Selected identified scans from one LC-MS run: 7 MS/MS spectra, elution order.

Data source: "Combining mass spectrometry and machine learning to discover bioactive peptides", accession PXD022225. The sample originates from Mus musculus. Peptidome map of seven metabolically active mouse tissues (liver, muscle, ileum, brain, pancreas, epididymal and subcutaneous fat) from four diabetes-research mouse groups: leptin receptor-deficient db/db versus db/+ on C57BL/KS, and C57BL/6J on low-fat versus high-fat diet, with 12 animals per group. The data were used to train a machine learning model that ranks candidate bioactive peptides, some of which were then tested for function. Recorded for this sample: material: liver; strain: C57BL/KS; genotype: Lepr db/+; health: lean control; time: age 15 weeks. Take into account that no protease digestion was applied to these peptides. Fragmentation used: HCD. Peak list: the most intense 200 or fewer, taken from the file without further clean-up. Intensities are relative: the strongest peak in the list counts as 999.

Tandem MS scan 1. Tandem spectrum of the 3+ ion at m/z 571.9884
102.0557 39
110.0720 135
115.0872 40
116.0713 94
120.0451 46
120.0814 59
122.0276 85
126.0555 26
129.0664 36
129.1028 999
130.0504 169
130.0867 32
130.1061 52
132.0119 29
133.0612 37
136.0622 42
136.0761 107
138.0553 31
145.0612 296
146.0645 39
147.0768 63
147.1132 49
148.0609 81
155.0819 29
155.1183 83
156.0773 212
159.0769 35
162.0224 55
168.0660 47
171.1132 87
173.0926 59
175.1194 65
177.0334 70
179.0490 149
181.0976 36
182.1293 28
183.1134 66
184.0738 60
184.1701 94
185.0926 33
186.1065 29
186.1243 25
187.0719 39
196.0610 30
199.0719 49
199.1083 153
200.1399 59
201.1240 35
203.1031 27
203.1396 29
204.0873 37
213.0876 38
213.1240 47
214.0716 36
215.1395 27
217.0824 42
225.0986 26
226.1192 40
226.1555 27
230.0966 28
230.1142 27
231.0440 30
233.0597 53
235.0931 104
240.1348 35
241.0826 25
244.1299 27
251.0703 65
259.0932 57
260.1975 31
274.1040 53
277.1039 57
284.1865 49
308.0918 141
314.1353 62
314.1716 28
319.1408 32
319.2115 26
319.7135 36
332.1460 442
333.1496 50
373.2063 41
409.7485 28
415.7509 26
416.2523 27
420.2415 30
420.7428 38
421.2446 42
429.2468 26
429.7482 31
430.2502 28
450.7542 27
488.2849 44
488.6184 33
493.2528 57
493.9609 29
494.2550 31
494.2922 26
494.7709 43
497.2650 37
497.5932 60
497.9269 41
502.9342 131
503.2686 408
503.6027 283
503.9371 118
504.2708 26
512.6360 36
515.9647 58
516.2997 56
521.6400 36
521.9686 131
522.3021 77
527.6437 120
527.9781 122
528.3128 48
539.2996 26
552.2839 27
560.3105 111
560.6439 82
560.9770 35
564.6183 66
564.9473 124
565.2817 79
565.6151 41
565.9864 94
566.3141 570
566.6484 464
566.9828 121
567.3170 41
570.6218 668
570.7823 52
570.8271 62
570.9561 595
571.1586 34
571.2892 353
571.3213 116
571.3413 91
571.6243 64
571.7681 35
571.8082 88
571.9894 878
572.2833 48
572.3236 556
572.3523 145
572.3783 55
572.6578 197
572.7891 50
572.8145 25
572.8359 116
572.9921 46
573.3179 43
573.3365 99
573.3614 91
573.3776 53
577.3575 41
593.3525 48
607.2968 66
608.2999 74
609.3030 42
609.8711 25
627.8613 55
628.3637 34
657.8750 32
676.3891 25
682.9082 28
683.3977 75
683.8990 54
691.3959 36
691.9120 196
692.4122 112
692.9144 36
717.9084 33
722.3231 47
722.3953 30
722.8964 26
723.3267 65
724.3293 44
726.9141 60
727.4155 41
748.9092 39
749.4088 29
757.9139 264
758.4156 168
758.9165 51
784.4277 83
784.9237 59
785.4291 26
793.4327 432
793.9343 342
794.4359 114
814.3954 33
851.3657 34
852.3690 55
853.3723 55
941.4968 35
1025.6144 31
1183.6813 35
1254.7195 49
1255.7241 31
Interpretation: KAAEEVKRLKTQPTD, probability 90%
Protein's organism: Mus musculus
Peak identities: 102.06 = Imm-E; 182.13 = b2-H2O+; 183.11 = b2-NH3+; 200.14 = b2+; 217.08 = y2-H2O+; 235.09 = y2+; 314.14 = y3-H2O+; 332.15 = y3+; 333.15 = y3+ 13C; 565.99 = precursor-H2O+++; 566.31 = precursor-NH3+++; 566.65 = precursor-NH3+++ 13C; 566.98 = precursor-NH3+++ 13C2; 567.32 = precursor-NH3+++ 13C3; 571.99 = precursor+++; 572.32 = precursor+++ 13C; 572.66 = precursor+++ 13C2; 577.36 = b10++; 593.35 = y10++; 657.88 = y11++; 682.91 = b12-H2O++; 683.40 = b12-NH3++; 683.90 = b12-NH3++ 13C; 691.91 = b12++; 692.41 = b12++ 13C; 692.91 = b12++ 13C2; 722.40 = y12++; 722.90 = y12++ 13C; 748.91 = y13-H2O++; 749.41 = y13-H2O++ 13C; 757.91 = y13++; 758.42 = y13++ 13C; 758.92 = y13++ 13C2; 784.43 = y7-H2O+; 785.43 = y7-H2O+ 13C; 793.43 = y14++; 793.93 = y14++ 13C; 794.44 = y14++ 13C2; 1025.61 = b9+

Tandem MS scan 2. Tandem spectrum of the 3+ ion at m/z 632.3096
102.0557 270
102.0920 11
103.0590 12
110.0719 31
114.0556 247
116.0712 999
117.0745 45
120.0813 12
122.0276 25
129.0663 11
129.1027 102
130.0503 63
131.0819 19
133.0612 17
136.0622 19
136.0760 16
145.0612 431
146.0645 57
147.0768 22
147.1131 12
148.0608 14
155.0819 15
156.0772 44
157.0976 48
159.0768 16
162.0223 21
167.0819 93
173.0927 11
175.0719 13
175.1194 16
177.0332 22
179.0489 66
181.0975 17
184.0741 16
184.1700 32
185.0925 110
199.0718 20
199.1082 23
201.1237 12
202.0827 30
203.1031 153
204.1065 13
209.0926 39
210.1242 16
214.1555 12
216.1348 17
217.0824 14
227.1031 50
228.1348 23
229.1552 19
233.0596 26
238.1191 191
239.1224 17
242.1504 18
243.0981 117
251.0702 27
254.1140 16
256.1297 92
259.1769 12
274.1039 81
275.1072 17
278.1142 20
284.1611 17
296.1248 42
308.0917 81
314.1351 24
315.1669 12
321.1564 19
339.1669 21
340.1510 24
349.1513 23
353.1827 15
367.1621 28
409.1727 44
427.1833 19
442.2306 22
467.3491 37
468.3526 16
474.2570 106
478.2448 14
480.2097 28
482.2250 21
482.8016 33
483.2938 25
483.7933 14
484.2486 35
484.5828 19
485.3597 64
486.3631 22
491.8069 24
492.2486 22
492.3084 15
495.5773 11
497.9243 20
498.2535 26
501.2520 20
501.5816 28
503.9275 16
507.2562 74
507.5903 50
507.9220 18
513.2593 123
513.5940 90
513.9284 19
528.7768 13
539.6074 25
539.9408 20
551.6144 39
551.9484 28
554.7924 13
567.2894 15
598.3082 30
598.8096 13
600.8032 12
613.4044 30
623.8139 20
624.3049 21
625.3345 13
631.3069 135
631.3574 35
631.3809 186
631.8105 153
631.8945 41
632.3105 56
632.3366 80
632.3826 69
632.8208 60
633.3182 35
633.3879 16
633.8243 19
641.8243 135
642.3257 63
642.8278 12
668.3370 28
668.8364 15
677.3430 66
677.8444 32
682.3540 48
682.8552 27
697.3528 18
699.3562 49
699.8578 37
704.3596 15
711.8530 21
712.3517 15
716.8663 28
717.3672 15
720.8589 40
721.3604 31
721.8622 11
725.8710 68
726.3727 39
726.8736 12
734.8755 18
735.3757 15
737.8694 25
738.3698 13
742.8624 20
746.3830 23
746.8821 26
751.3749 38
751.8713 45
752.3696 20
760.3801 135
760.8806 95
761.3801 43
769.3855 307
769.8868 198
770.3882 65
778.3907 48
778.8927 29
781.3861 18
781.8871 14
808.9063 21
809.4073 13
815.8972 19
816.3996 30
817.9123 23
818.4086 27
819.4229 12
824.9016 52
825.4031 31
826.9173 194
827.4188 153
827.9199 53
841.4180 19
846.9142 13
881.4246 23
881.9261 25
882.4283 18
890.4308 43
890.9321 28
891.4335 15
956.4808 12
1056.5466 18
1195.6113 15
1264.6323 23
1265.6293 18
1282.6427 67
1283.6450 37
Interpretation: [Acetyl]-AEPSAPESKHKSSLNSSP, probability 90%
Protein's organism: Mus musculus
Peak identities: 102.06 = Imm-E; 103.06 = Imm-E 13C; 110.07 = Imm-H; 114.06 = b1+; 116.07 = y1+; 117.07 = y1+ 13C; 131.08 = internal SA-CO; 147.08 = internal SS-CO; 159.08 = internal SA; 175.07 = internal SS; 184.07 = internal NS-H2O; 185.09 = y2-H2O+; 199.07 = internal ES-H2O; 199.11 = internal EP-CO; 201.12 = internal SL; 202.08 = internal NS; 203.10 = y2+; 204.11 = y2+ 13C; 209.09 = internal EP-H2O; 216.13 = internal SK; 217.08 = internal ES; 227.10 = internal EP; 228.13 = internal LN; 238.12 = internal PSA-H2O; 239.12 = internal PSA-H2O 13C; 243.10 = b2+; 256.13 = internal PSA; 296.12 = internal EPS-H2O; 314.14 = internal EPS; 315.17 = internal SLN; 340.15 = b3+; 353.18 = internal PSAP; 409.17 = b4-H2O+; 427.18 = b4+; 442.23 = internal PESK; 480.21 = b5-H2O+; 482.23 = internal PSAPE; 551.61 = y16+++; 551.95 = y16+++ 13C; 632.31 = precursor+++; 641.82 = y12-H2O++; 642.33 = y12-H2O++ 13C; 642.83 = y12-H2O++ 13C2; 699.36 = y13++; 699.86 = y13++ 13C; 725.87 = y14-H2O++; 726.37 = y14-H2O++ 13C; 726.87 = y14-H2O++ 13C2; 734.88 = y14++; 735.38 = y14++ 13C; 737.87 = b14-NH3++; 738.37 = b14-NH3++ 13C; 746.38 = b14++; 746.88 = b14++ 13C; 769.39 = y15-H2O++; 769.89 = y15-H2O++ 13C; 770.39 = y15-H2O++ 13C2; 778.39 = y15++; 778.89 = y15++ 13C; 817.91 = y16-H2O++; 818.41 = y16-NH3++; 819.42 = y8+; 826.92 = y16++; 827.42 = y16++ 13C; 827.92 = y16++ 13C2; 846.91 = b16++; 881.42 = b17-H2O++; 881.93 = b17-H2O++ 13C; 882.43 = b17-H2O++ 13C2; 890.43 = b17++; 890.93 = b17++ 13C; 891.43 = b17++ 13C2; 956.48 = y9+; 1282.64 = y12-H2O+; 1283.65 = y12-H2O+ 13C

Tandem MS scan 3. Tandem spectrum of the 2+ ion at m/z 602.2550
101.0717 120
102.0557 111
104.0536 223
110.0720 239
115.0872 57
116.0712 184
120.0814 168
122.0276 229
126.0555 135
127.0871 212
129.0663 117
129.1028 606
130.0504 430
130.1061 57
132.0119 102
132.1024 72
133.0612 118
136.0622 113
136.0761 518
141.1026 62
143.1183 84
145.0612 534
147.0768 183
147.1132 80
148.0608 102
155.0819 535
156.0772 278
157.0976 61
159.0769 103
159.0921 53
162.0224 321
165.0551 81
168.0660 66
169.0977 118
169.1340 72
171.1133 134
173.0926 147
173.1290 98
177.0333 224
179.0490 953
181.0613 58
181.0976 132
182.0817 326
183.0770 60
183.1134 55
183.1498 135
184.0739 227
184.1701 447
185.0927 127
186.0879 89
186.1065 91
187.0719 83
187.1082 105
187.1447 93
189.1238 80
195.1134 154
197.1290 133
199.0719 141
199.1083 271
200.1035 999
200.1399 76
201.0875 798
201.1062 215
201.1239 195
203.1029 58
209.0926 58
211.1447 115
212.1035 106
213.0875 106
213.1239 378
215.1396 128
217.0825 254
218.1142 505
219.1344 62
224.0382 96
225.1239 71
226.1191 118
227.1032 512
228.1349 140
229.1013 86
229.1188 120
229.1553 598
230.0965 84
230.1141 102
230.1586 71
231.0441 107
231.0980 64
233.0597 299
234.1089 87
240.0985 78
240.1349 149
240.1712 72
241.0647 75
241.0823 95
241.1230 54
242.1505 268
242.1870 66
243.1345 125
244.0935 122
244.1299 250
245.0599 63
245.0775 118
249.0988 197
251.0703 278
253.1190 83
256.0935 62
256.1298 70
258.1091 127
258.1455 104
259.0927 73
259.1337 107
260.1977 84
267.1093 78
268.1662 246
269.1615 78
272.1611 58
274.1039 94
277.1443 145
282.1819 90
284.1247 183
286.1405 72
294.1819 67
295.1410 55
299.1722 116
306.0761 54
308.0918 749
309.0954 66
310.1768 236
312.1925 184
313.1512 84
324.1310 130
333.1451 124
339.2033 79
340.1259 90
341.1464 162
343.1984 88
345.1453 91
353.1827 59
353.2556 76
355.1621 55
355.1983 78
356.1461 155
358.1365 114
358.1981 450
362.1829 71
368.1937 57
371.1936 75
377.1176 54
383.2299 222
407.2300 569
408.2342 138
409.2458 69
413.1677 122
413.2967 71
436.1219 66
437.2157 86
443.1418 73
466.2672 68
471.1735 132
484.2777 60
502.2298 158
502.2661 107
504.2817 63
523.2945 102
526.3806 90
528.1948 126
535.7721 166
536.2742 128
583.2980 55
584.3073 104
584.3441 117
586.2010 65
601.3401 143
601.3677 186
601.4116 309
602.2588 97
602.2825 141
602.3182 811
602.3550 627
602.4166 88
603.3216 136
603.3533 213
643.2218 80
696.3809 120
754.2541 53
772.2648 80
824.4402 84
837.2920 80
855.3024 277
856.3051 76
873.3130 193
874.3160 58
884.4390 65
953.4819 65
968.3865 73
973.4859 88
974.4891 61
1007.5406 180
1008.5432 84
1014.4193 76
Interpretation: GPEEDDETIQA, probability 90%
Protein's organism: Mus musculus
Peak identities: 101.07 = Imm-Q; 102.06 = Imm-E; 127.09 = a2+; 155.08 = b2+; 200.10 = y2-H2O+; 201.09 = y2-NH3+; 201.11 = y2-H2O+ 13C; 218.11 = y2+; 256.13 = a3+; 284.12 = b3+; 413.17 = b4+; 528.19 = b5+; 602.26 = precursor++; 643.22 = b6+; 754.25 = b7-H2O+; 772.26 = b7+; 855.30 = b8-H2O+; 856.31 = b8-H2O+ 13C; 873.31 = b8+; 874.32 = b8+ 13C; 968.39 = b9-H2O+

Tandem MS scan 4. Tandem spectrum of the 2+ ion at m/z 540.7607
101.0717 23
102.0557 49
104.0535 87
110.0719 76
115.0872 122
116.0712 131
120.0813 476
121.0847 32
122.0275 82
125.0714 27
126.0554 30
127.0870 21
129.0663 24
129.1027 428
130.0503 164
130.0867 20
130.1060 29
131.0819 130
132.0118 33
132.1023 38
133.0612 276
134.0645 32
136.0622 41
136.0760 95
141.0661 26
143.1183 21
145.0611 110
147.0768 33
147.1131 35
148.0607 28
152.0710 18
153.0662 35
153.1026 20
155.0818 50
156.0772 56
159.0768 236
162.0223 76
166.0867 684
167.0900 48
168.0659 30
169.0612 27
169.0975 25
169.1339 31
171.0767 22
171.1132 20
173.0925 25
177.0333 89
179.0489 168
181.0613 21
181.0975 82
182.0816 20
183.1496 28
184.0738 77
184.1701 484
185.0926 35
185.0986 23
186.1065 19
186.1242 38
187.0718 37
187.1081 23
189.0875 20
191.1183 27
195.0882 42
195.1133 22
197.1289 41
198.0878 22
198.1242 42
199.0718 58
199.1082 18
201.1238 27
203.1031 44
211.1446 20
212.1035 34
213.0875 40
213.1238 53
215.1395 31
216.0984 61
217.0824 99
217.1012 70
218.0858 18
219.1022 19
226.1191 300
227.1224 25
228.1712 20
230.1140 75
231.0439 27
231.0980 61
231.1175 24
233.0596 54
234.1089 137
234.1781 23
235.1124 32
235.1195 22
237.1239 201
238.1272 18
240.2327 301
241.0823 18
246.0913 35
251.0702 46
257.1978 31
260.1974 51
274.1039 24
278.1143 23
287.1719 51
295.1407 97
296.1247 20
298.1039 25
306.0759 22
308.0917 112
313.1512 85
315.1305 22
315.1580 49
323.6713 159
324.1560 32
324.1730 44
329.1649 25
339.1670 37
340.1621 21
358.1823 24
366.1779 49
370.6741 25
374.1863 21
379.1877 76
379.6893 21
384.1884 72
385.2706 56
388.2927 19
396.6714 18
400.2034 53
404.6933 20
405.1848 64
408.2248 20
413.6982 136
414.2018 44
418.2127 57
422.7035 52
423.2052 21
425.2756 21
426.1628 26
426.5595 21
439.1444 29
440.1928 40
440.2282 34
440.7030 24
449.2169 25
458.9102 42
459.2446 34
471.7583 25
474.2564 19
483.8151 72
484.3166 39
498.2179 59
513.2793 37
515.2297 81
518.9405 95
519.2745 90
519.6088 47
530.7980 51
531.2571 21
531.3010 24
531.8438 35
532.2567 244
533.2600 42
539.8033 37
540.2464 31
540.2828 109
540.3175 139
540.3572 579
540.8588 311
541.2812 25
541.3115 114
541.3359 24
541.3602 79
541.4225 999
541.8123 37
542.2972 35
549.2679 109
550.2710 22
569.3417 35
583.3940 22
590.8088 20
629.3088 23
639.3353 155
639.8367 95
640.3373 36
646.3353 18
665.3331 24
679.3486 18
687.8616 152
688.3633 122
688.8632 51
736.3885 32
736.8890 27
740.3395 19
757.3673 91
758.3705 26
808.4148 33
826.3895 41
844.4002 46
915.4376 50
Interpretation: TGKMNPQSAF, probability 99%
Protein's organism: Mus musculus
Peak identities: 101.07 = Imm-Q; 104.05 = Imm-M; 120.08 = Imm-F; 121.08 = Imm-F 13C; 131.08 = a2+; 141.07 = b2-H2O+; 159.08 = b2+; 166.09 = y1+; 167.09 = y1+ 13C; 237.12 = y2+; 238.13 = y2+ 13C; 287.17 = b3+; 295.14 = internal PQS-H2O; 313.15 = internal PQS; 315.16 = b6++; 324.16 = y3+; 340.16 = internal NPQ; 370.67 = b7-NH3++; 374.19 = internal KMN; 379.19 = b7++; 379.69 = b7++ 13C; 384.19 = internal PQSA; 400.20 = b4-H2O+; 413.70 = b8-H2O++; 414.20 = b8-H2O++ 13C; 418.21 = b4+; 422.70 = b8++; 423.21 = b8++ 13C; 449.22 = b9-H2O++; 515.23 = b5-NH3+; 531.26 = y5-H2O+; 532.26 = b5+; 533.26 = b5+ 13C; 549.27 = y5+; 550.27 = y5+ 13C; 629.31 = b6+; 740.34 = b7-NH3+; 757.37 = b7+; 758.37 = b7+ 13C; 826.39 = b8-H2O+; 844.40 = b8+; 915.44 = b9+

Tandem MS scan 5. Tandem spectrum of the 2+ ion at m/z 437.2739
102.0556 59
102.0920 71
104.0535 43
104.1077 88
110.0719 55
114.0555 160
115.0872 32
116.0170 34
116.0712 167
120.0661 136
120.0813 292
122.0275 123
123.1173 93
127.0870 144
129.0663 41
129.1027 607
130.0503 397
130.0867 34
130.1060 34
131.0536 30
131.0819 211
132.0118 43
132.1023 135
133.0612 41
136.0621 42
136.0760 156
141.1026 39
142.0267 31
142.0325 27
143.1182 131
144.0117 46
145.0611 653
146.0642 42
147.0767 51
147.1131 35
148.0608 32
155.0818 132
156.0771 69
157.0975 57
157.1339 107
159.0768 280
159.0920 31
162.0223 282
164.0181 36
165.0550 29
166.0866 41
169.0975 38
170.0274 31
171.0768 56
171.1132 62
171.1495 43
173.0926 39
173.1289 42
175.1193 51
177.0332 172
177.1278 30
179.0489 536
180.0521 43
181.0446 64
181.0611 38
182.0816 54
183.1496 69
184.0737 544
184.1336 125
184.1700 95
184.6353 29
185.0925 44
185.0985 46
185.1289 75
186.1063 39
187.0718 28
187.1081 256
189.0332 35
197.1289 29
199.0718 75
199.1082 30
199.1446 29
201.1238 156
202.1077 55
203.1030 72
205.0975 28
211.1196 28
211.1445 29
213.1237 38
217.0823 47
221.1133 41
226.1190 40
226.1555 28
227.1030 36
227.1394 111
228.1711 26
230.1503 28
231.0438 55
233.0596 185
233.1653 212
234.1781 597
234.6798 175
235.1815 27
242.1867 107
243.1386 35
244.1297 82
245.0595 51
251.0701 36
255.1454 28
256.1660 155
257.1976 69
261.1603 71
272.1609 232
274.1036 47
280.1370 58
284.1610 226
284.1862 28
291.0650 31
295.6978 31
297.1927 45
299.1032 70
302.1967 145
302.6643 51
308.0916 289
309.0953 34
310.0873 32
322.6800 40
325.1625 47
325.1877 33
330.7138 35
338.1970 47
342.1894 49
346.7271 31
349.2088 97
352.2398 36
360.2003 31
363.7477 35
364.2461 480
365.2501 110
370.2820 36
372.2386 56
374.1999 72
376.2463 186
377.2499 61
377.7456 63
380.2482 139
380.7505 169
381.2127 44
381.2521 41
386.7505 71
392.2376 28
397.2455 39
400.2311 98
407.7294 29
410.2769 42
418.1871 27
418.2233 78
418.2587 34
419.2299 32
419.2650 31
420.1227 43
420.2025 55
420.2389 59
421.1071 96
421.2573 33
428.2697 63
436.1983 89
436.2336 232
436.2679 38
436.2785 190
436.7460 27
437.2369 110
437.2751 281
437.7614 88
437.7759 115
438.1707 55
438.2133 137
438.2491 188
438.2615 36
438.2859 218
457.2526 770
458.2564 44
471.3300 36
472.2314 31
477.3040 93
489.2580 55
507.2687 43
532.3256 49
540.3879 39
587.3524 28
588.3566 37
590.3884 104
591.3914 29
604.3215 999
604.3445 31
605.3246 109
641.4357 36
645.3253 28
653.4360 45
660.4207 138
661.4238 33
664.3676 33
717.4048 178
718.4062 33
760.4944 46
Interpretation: [Acetyl]-AGLLKKTT, probability 90%
Protein's organism: Mus musculus
Peak identities: 102.06 = y1-H2O+; 114.06 = b1+; 120.07 = y1+; 171.08 = b2+; 203.10 = y2-H2O+; 221.11 = y2+; 230.15 = y4-H2O++; 256.17 = a3+; 284.16 = b3+; 295.70 = y5++; 349.21 = y3+; 352.24 = y6++; 372.24 = y7-NH3++; 377.75 = b7++; 380.75 = y7++; 381.25 = y7++ 13C; 397.25 = b4+; 428.27 = precursor-H2O++; 437.28 = precursor++; 437.78 = precursor++ 13C; 477.30 = y4+; 590.39 = y5+; 591.39 = y5+ 13C; 653.44 = b6+; 760.49 = y7+

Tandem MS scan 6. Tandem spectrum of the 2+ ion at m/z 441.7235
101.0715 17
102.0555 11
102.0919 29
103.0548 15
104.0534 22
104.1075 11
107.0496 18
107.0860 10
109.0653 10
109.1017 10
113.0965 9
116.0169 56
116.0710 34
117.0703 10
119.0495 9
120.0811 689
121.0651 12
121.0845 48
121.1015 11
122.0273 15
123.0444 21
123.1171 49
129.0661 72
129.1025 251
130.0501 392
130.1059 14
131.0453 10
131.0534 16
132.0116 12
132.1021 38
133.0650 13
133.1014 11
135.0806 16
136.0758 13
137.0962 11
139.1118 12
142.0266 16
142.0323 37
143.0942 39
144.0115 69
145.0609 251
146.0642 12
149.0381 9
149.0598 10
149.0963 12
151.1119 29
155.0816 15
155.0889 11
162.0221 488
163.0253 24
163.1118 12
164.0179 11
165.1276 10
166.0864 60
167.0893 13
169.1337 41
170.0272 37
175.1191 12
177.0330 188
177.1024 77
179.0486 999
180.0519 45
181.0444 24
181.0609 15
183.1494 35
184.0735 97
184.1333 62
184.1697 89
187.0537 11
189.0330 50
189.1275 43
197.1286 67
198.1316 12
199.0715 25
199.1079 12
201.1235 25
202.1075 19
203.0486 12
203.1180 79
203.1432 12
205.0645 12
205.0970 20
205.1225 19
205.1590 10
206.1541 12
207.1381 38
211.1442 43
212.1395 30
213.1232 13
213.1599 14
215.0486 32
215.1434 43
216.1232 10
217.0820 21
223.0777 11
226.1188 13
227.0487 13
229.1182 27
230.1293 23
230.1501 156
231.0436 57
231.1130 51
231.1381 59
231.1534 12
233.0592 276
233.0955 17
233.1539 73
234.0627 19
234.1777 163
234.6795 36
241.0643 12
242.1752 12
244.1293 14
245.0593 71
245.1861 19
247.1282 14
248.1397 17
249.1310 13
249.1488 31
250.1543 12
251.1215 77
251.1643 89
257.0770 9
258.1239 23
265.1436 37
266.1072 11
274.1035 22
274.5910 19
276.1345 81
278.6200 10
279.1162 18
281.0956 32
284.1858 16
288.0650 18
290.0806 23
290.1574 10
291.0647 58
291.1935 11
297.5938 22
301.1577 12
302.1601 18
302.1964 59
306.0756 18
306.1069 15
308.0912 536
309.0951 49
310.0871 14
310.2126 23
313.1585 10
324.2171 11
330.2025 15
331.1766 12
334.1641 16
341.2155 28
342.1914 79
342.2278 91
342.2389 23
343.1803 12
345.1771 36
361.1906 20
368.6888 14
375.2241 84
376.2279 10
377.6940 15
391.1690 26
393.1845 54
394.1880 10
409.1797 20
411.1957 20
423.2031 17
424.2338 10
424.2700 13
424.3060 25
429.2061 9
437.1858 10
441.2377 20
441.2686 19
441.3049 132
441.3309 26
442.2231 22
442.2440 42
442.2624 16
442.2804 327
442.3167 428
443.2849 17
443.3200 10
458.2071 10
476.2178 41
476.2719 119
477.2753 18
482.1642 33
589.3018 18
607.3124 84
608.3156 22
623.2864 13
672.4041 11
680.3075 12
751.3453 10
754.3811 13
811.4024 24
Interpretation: AGFMTKDL, probability 99%
Protein's organism: Mus musculus
Peak identities: 101.07 = a2+; 104.05 = Imm-M; 120.08 = Imm-F; 121.08 = Imm-F 13C; 129.07 = b2+; 132.10 = y1+; 229.12 = y2-H2O+; 230.13 = y4-NH3++; 247.13 = y2+; 248.14 = a3+; 258.12 = b3-H2O+; 276.13 = b3+; 368.69 = y6-H2O++; 375.22 = y3+; 376.23 = y3+ 13C; 377.69 = y6++; 476.27 = y4+; 477.28 = y4+ 13C; 589.30 = y5-H2O+; 607.31 = y5+; 608.32 = y5+ 13C; 751.35 = b7+; 754.38 = y6+; 811.40 = y7+

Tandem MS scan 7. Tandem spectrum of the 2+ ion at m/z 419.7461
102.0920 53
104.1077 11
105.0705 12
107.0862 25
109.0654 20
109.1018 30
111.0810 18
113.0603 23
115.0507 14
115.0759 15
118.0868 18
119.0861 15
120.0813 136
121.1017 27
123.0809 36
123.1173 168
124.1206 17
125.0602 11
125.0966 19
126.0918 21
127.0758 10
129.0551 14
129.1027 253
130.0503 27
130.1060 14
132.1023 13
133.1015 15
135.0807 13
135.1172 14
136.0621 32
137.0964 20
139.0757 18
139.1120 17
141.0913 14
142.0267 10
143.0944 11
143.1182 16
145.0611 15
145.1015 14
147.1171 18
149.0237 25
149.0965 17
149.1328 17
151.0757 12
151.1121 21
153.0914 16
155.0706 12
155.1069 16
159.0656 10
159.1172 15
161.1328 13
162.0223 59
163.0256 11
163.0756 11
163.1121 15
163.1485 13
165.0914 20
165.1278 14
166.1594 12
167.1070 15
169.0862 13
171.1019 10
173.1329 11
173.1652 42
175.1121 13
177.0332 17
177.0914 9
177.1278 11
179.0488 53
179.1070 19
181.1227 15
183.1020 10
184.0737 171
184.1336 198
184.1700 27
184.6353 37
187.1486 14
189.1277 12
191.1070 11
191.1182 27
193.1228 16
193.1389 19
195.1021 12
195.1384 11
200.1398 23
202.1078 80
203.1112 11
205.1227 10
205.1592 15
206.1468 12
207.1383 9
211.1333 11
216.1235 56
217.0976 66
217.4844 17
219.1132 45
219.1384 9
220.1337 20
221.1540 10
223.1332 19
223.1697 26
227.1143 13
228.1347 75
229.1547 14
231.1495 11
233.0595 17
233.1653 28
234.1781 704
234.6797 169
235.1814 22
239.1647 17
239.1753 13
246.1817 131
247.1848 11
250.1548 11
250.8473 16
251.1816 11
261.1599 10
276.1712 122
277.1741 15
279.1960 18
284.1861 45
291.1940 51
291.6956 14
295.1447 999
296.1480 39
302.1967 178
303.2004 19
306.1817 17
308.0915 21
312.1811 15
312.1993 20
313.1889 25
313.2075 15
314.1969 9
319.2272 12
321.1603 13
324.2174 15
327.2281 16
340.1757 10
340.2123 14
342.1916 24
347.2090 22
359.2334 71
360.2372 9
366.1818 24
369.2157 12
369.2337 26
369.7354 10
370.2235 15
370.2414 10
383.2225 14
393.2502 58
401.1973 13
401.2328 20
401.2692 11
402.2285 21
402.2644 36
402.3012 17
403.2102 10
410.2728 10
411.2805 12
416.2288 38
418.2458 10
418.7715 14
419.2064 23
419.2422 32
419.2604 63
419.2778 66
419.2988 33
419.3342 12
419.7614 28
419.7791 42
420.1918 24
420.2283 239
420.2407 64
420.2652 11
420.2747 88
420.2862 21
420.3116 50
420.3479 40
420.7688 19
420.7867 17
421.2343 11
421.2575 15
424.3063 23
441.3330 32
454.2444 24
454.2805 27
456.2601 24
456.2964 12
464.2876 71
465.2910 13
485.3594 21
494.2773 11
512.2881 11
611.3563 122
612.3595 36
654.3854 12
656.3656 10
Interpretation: GGIFAFKV, probability 90%
Protein's organism: Mus musculus
Peak identities: 115.05 = b2+; 118.09 = y1+; 120.08 = Imm-F; 200.14 = a3+; 228.13 = b3+; 229.15 = y2-NH3+; 246.18 = y2+; 247.18 = y2+ 13C; 306.18 = y5++; 393.25 = y3+; 464.29 = y4+; 465.29 = y4+ 13C; 611.36 = y5+; 612.36 = y5+ 13C